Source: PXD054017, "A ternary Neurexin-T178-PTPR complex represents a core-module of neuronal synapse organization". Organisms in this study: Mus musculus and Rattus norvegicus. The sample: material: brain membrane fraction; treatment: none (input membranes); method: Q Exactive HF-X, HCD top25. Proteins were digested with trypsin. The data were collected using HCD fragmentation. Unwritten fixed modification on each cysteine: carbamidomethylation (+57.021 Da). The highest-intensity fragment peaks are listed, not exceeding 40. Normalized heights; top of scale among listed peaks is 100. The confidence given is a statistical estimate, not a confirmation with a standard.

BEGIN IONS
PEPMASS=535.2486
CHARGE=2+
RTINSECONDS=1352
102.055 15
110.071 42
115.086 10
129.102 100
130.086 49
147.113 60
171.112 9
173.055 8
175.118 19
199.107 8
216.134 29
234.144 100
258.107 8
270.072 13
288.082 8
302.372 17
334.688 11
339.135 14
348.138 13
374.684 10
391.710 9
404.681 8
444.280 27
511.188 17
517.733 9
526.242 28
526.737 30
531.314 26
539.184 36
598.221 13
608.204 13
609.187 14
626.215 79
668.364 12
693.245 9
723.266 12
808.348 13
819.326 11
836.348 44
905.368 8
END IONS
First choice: (fo)-GSDNHSPISK - uncertain, 60%; GS(fo)DNHSPISK - outside chance, 25%; anything else - outside chance, 15%
Observed mass: 1068.483 Da
Assignments for the leading candidate: 234.144 (y2), 129.102 (y1-H2O), 626.215 (b6), 147.113 (y1), 130.086 (y1-NH3), 836.348 (b8), 110.071 (H immonium), 539.184 (b5), 526.737 (precursor-NH3 2+), 216.134 (y2-H2O), 526.242 (precursor-H2O 2+), 444.280 (y4), 531.314 (y5), 511.188 (a5), 609.187 (b6-NH3), 339.135 (internal NHS), 598.221 (a6), 808.348 (a8), 270.072 (b3-H2O), 608.204 (b6-H2O), 723.266 (b7), 668.364 (y6), 334.688 (y6 2+), 819.326 (b8-NH3), 391.710 (y7 2+), 905.368 (b9-H2O), 288.082 (b3), 173.055 (b2)